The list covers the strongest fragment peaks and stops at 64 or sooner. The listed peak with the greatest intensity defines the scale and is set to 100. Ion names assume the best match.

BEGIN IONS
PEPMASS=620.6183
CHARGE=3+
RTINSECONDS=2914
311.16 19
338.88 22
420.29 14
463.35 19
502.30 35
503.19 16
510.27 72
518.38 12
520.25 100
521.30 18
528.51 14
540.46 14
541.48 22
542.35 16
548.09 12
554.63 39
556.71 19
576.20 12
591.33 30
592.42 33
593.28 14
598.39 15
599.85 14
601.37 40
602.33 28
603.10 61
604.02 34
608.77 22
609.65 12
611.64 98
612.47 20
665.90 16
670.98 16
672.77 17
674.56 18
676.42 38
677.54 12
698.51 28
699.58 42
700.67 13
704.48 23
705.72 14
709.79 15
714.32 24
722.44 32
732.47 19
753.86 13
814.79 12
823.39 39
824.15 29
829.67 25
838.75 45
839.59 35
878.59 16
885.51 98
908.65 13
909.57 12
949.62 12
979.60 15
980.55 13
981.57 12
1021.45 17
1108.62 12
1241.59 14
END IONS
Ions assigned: y5 520.25, y16^2 838.75, b14^2 699.58, y7 676.42, y7^2 338.88, y12^2 608.77, y4 463.35, y5 M+1 521.30, b10 1021.45, b13^2 670.98, y13^2 665.90, y14^2 709.79, y8^2 420.29, b12 1241.59, y7 M+1 677.54
Possible peptides:
- AIEESN(deam)GATFYGVGNSSR, favoured
Precursor neutral mass: 1858.833 Da

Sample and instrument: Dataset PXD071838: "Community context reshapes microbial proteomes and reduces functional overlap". The protease here was trypsin. For these spectra the fragmentation method was CID. Fragment masses are of low resolution, good to about 0.5 m/z.